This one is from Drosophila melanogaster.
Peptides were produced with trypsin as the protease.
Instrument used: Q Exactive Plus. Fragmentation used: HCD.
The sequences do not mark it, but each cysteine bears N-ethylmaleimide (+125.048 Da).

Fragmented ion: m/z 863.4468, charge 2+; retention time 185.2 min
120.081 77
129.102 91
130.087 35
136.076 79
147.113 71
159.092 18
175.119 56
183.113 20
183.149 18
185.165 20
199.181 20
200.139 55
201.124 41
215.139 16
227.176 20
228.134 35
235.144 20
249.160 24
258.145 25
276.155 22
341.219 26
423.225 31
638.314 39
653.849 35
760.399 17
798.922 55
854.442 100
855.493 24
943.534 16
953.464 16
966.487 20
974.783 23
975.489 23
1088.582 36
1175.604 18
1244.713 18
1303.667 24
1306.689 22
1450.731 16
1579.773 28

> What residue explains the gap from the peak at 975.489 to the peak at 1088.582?
Taking the difference yields 113.093, in agreement with leucine or isoleucine (L/I), residue mass 113.084.

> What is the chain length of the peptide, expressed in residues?
14 residues in total.

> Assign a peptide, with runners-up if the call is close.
{"EFRDIVNTISQFEK": "almost certain, 98%"}

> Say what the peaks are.
120.08 is F immonium; 129.10 is y1-H2O; 130.09 is y1-NH3; 147.11 is y1; 183.11 is internal IS-H2O; 201.12 is internal IS; 215.14 is internal TI; 258.15 is y2-H2O; 276.16 is y2; 423.23 is y3; 638.31 is y5; 760.40 is b6; 798.92 is y13(2+); 854.44 is p-H2O(2+); 966.49 is y8; 975.49 is b8; 1088.58 is b9; 1175.60 is b10; 1303.67 is b11; 1450.73 is b12; 1579.77 is b13

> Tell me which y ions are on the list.
y1, y2, y3, y5, y8 and y13.

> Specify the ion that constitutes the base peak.
For m/z 854.442, the assignment is p-H2O(2+): the whole peptide after loss of water.